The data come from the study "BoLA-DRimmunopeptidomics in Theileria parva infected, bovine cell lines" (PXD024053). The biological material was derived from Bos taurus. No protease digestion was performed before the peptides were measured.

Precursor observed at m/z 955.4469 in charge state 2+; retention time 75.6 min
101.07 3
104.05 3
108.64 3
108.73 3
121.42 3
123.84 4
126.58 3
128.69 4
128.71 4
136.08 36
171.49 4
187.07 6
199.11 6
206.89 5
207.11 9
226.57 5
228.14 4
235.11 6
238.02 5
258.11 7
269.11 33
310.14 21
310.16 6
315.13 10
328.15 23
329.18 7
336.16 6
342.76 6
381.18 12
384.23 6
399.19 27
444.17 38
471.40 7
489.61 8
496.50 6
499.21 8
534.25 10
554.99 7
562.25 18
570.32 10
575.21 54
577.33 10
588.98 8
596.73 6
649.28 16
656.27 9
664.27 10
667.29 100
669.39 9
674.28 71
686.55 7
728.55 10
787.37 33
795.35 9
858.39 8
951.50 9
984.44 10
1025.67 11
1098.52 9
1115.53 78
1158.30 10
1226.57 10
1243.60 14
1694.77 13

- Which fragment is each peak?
  667.29,y6+
1115.53,b10+
674.28,b6+
575.21,b5+
444.17,b4+
136.08,imm(Y)
787.37,b7+
269.11,y2+
399.19,int. PETA
328.15,int. PET
310.14,int. PET-H2O
562.25,int. PETAY
649.28,y6-H2O+
1243.60,b11+
984.44,b9-H2O+
315.13,b3+
1226.57,b11-NH3+
207.11,int. AY-CO
656.27,b6-H2O+
795.35,y7+
258.11,int. QE
329.18,int. ITN
336.16,int. TAY
187.07,b2+
235.11,int. AY
101.07,imm(Q)
104.05,imm(M)

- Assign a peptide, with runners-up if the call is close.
  DAQEMVITNLQPETAYS
Match probability: 0.99

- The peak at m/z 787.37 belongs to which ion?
  m/z 787.37, ion b7+, the first 7 residues (DAQEMVI), charge 1+.

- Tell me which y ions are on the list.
  y2, y6 and y7.